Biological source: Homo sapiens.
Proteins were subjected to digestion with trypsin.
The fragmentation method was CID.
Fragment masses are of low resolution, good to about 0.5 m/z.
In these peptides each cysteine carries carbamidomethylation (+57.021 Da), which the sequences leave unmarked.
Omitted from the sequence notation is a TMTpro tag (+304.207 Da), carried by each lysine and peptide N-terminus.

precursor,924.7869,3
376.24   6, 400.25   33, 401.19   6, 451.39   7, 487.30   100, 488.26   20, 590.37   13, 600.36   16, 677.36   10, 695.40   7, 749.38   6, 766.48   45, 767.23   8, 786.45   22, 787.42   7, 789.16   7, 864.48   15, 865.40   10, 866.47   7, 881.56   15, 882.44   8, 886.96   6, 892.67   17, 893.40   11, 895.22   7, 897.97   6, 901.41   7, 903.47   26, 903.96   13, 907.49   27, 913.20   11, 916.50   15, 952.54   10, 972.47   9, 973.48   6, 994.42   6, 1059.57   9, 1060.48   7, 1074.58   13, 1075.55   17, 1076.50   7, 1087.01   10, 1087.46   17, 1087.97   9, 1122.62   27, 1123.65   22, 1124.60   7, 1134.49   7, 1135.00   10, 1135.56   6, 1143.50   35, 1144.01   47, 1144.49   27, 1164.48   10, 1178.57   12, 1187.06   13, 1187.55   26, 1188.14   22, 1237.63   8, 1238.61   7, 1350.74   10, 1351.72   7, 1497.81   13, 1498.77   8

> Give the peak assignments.
376.24 = b1 | 400.25 = y3 | 401.19 = y3 M+1 | 487.30 = y4 | 488.26 = y4 M+1 | 590.37 = b3 | 600.36 = y5 | 677.36 = b4 | 749.38 = b12++ | 786.45 = y7 | 787.42 = y7 M+1 | 952.54 = b7 | 972.47 = y9 | 973.48 = y9 M+1 | 1059.57 = y10 | 1060.48 = y10 M+1 | 1087.46 = b19++ | 1122.62 = b9 | 1123.65 = b9 M+1 | 1134.49 = b20-H2O++ | 1144.01 = b20++ | 1187.55 = b21++ | 1237.63 = b10 | 1238.61 = b10 M+1 | 1350.74 = b11 | 1351.72 = b11 M+1 | 1497.81 = b12 | 1498.77 = b12 M+1

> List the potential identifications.
ATLSSTSGLDLM[+15.9949]SESGEGEISPQR
Estimated confidence: secure
Other candidates: none in contention